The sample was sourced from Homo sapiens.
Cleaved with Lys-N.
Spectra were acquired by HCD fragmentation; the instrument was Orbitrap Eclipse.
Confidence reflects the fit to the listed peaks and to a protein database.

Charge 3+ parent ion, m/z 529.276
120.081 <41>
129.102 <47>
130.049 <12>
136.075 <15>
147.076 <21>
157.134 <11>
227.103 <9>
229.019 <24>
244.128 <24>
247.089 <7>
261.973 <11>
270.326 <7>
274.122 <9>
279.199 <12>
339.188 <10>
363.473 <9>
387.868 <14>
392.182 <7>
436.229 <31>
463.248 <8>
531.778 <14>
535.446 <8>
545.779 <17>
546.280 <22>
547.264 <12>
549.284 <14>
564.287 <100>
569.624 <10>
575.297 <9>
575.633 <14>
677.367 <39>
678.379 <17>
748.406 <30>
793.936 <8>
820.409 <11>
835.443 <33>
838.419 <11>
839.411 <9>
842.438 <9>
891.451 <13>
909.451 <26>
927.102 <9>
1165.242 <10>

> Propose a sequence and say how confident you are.
KFIC[Carbamidomethyl]TTSAIQNRF 99%

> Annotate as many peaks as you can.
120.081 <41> immonium F
129.102 <47> ?
130.049 <12> ?
136.075 <15> ?
147.076 <21> ?
157.134 <11> ?
227.103 <9> ?
229.019 <24> ?
244.128 <24> ?
247.089 <7> ?
261.973 <11> ?
270.326 <7> ?
274.122 <9> internal IC[Carbamidomethyl]
279.199 <12> ?
339.188 <10> y5++
363.473 <9> ?
387.868 <14> ?
392.182 <7> ?
436.229 <31> y3
463.248 <8> ?
531.778 <14> ?
535.446 <8> ?
545.779 <17> ?
546.280 <22> y4-H2O
547.264 <12> y4-NH3
549.284 <14> b4
564.287 <100> y4
569.624 <10> ?
575.297 <9> ?
575.633 <14> ?
677.367 <39> y5
678.379 <17> ?
748.406 <30> y6
793.936 <8> ?
820.409 <11> b7-H2O
835.443 <33> y7
838.419 <11> b7
839.411 <9> ?
842.438 <9> ?
891.451 <13> b8-H2O
909.451 <26> b8
927.102 <9> ?
1165.242 <10> ?

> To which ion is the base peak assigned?
The peak at m/z 564.287 comes from y4, that is, the last 4 residues (QNRF), charge 1+.